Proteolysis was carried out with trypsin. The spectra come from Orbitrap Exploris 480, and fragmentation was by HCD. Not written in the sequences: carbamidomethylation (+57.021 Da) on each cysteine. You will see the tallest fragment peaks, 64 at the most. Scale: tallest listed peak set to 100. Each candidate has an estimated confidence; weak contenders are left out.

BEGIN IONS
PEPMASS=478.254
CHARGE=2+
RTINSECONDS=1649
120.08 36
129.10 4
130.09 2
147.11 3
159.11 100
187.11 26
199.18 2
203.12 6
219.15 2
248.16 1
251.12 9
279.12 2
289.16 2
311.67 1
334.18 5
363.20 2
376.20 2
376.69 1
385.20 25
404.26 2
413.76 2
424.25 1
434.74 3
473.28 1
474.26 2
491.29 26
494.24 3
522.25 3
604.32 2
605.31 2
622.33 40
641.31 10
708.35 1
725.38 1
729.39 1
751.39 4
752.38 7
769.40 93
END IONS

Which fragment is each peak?
147.11 = y1+ +K, 248.16 = y2+ +T, 404.26 = y3+ +R, 491.29 = y4+ +S, 622.33 = y5+ +M, 311.67 = y5++, 769.40 = y6+ +F, 385.20 = y6++, 434.74 = y7++ +V, 187.11 = b2+ +SV, 334.18 = b3+ +F, 708.35 = b6+ +MSR, 129.10 = y1-H2O+, 130.09 = y1-NH3+, 473.28 = y4-H2O+, 474.26 = y4-NH3+, 604.32 = y5-H2O+, 605.31 = y5-NH3+, 751.39 = y6-H2O+, 752.38 = y6-NH3+, 376.20 = y6-H2O++, 376.69 = y6-NH3++, 159.11 = a2+, 251.12 = int(FM-CO), 279.12 = int(FM), 522.25 = int(FMSR), 120.08 = imm. F

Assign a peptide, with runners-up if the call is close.
SVFMSRTK
Certainty: confident

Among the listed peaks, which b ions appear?
b2, b3 and b6.

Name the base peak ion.
m/z 159.11 is assigned as a2+, that is, the first 2 residues (SV), charge 1+, minus CO.

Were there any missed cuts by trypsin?
The missed-cleavage count is 1, with no cut after R6.